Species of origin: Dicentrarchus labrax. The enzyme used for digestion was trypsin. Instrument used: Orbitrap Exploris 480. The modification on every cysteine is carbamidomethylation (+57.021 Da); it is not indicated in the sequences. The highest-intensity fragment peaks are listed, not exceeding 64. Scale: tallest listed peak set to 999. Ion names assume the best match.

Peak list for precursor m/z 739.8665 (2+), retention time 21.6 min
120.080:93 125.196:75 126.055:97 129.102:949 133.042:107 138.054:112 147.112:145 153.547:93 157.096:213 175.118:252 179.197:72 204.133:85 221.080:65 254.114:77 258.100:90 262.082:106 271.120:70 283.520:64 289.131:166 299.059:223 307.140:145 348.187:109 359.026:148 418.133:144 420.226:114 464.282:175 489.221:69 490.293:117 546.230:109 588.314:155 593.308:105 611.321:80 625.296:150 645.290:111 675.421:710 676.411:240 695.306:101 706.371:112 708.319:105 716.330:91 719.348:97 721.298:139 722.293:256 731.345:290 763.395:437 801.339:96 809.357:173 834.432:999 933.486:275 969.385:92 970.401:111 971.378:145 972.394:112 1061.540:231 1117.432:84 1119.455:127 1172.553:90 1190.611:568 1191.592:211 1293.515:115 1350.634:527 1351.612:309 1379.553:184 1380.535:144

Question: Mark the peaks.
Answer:
y1 +R: 175.118
y4 +LTT: 490.293
y6 +SE: 706.371
y7 +G: 763.395
y8 +A: 834.432
y9 +V: 933.486
y10 +Q: 1061.540
y11 +E: 1190.611
y12 +C: 1350.634
b2 +KC: 289.131
b4 +EQ: 546.230
b5 +V: 645.290
b6 +A: 716.330
b2-H2O: 271.120
b9-NH3: 972.394
precursor-NH3++: 731.345
internal CEQ: 418.133
Imm-C(cam): 133.042

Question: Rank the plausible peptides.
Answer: KCEQVAGSELTTR
Chance of being right: 0.99
Not ruled out: none